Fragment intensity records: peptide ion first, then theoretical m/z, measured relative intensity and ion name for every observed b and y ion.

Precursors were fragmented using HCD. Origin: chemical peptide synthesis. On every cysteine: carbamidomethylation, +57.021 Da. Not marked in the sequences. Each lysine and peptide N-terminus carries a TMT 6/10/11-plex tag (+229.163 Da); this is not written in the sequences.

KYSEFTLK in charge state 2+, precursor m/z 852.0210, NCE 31
376.276 999 y1
489.360 310 y2
587.428 659 b1
590.407 260 y3
607.845 160 b6^2
664.387 100 b7^2
737.476 310 y4
750.491 250 b2
837.523 170 b3
866.518 120 y5
953.551 290 y6
966.566 410 b4
1113.635 190 b5
1116.614 589 y7
1214.682 260 b6
1327.766 410 b7

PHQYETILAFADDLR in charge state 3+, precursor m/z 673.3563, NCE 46
175.119 549 y1
232.645 50 b2^2
288.203 999 y2
296.674 709 b3^2
327.223 30 b1
378.206 220 b4^2
403.230 180 y3
442.727 270 b5^2
464.282 749 b2
493.251 110 b6^2
518.257 50 y4
589.294 100 y5
592.340 490 b3
736.362 140 y6
755.404 90 b4
807.400 180 y7
884.446 110 b5
920.484 110 y8
985.494 30 b6
1033.568 20 y9
1098.578 20 b7
1134.615 20 y10

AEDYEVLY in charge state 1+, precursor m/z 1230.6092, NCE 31
301.207 70 b1
430.250 110 b2
545.277 559 b3
708.340 200 b4
837.383 999 b5
936.451 589 b6
1049.535 280 b7

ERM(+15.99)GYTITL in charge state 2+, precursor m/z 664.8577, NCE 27
132.102 40 y1
233.150 519 y2
346.234 30 y3
359.213 70 b1
360.189 20 b4^2
441.721 40 b5^2
492.245 190 b6^2
515.314 50 b2
548.787 689 b7^2
599.310 999 b8^2
610.345 20 y5
662.349 10 b3
970.503 10 y8
983.482 20 b6
1096.566 80 b7
1197.614 20 b8

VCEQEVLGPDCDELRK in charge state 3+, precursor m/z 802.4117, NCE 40
266.692 20 y2^2
323.234 240 y3^2
329.239 539 b1
376.276 599 y1
387.755 320 y4^2
445.269 40 y5^2
489.269 340 b2
525.284 390 y6^2
532.377 40 y2
582.798 20 y7^2
618.312 370 b3
631.324 70 y8^2
645.461 120 y3
659.835 130 y9^2
716.377 70 y10^2
746.370 460 b4
765.911 30 y11^2
774.503 190 y4
875.413 999 b5
889.530 30 y5
974.481 370 b6
1015.480 10 b15^2
1049.561 160 y6
1087.566 140 b7
1144.587 90 b8
1164.588 80 y7
1241.640 10 b9
1261.641 110 y8
1318.662 200 y9
1356.667 30 b10
1431.746 100 y10
1530.815 30 y11

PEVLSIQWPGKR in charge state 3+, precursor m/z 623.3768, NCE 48
175.119 470 y1
327.223 20 b1
343.729 130 y4^2
436.769 30 y5^2
456.266 999 b2
500.798 30 y6^2
555.334 829 b3
557.340 30 y7^2
589.398 40 y3
600.856 20 y8^2
657.398 30 y9^2
668.418 529 b4
686.451 370 y4
755.450 529 b5
868.534 60 b6
872.530 90 y5
996.593 60 b7
1000.589 60 y6
1113.673 40 y7
1182.672 20 b8
1200.705 100 y8
1313.789 60 y9
1541.900 20 y11

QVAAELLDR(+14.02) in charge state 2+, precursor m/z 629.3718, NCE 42
189.135 999 y1
304.162 40 y2
358.229 509 b1
417.246 30 y3
457.297 220 b2
528.334 210 b3
530.330 130 y4
599.371 190 b4
659.372 20 y5
728.414 360 b5
730.409 70 y6
801.446 100 y7
841.498 110 b6
900.515 100 y8
954.582 20 b7
1069.609 40 b8

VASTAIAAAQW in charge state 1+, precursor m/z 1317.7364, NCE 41
205.097 10 y1
329.239 599 b1
400.276 470 b2
487.308 589 b3
588.355 909 b4
659.393 999 b5
772.477 380 b6
843.514 220 b7
914.551 50 b8

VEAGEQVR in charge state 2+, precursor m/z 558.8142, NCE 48
175.119 999 y1
274.187 140 y2
329.239 360 b1
402.246 240 y3
458.281 509 b2
529.318 320 b3
531.289 50 y4
586.340 549 b4
588.310 60 y5
659.347 330 y6
715.382 509 b5
788.390 190 y7
843.441 160 b6

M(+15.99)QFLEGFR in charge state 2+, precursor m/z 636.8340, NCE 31
175.119 609 y1
322.187 40 y2
377.206 140 b1
379.209 999 y3
505.264 70 b2
508.251 90 y4
621.336 130 y5
652.333 160 b3
765.417 130 b4
768.404 160 y6
894.459 270 b5
896.462 330 y7
951.481 190 b6
1098.549 70 b7

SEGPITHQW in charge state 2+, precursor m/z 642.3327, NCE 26
333.156 110 y2
446.245 40 b2
470.215 110 y3
476.258 210 b7^2
503.266 30 b3
540.288 999 b8^2
571.262 60 y4
713.403 160 b5
814.451 270 b6
838.421 20 y7
951.510 220 b7

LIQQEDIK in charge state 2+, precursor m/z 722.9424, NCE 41
343.254 999 b1
376.276 500 y1
456.338 410 b2
489.360 649 y2
584.397 290 b3
604.387 170 y3
712.456 110 b4
733.429 120 y4
841.498 90 b5
861.488 110 y5
956.525 380 b6
989.547 100 y6
1069.609 40 b7
1102.631 110 y7

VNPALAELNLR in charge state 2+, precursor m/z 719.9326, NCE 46
175.119 919 y1
288.203 190 y2
329.239 729 b1
402.246 110 y3
443.282 999 b2
515.330 360 y4
540.334 150 b3
611.371 729 b4
644.373 70 y5
715.410 110 y6
724.456 300 b5
795.493 190 b6
828.494 80 y7
899.531 50 y8
924.535 140 b7
996.584 160 y9
1110.627 70 y10

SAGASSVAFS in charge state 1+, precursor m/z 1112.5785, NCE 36
253.118 30 y2
317.202 450 b1
388.239 350 b2
445.261 549 b3
516.298 599 b4
603.330 639 b5
690.362 999 b6
789.430 440 b7
860.468 340 b8
1007.536 50 b9